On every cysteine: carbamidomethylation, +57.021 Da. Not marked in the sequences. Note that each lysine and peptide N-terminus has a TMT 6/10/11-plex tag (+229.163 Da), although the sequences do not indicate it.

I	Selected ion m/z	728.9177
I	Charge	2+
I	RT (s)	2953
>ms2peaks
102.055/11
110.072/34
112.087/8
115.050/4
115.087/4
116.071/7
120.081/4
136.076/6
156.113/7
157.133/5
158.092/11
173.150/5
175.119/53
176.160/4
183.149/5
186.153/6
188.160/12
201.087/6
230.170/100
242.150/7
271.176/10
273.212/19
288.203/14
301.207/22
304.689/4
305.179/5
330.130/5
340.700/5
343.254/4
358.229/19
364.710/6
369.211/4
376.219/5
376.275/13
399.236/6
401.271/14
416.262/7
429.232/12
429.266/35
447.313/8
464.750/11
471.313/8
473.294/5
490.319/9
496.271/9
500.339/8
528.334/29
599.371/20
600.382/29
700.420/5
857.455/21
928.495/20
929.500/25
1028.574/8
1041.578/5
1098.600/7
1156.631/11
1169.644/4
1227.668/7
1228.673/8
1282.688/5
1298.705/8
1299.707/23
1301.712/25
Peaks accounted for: {"102.055": "Imm-E", "112.087": "Imm-R-NH3", "158.092": "y1-NH3", "175.119": "y1", "201.087": "internal AE", "230.170": "tag ion", "242.150": "internal AVA", "271.176": "y2-NH3", "273.212": "a1", "288.203": "y2", "301.207": "b1", "330.130": "internal AEE", "358.229": "b2", "399.236": "y4-NH3", "401.271": "a3", "416.262": "y4", "429.266": "b3", "500.339": "a4", "528.334": "b4", "599.371": "b5", "600.382": "y6", "857.455": "b7", "928.495": "b8", "929.500": "y9", "1028.574": "y10", "1041.578": "b9", "1098.600": "b10", "1156.631": "y12", "1169.644": "b11"}
Possible identities:
1. AGAVAEEALGAIR (confidence 99%)
Chemical formula: C60[13C]4H110N17[15N]O20
Matched intensity: 65%
Taxon: Mus musculus

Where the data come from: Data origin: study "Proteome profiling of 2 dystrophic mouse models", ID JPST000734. The biological source of the sample is Mus musculus. Conditions of this sample: strain: C57BL/6 background; material: tibialis anterior muscle; health: mixed: healthy and Duchenne muscular dystrophy models; multiplexed genotypes: wild type, mdx, mdx52 (3 mice each); fraction: IEF fraction 51. The enzyme used for digestion was trypsin. Tandem mass spectra were obtained on Q Exactive by means of HCD fragmentation.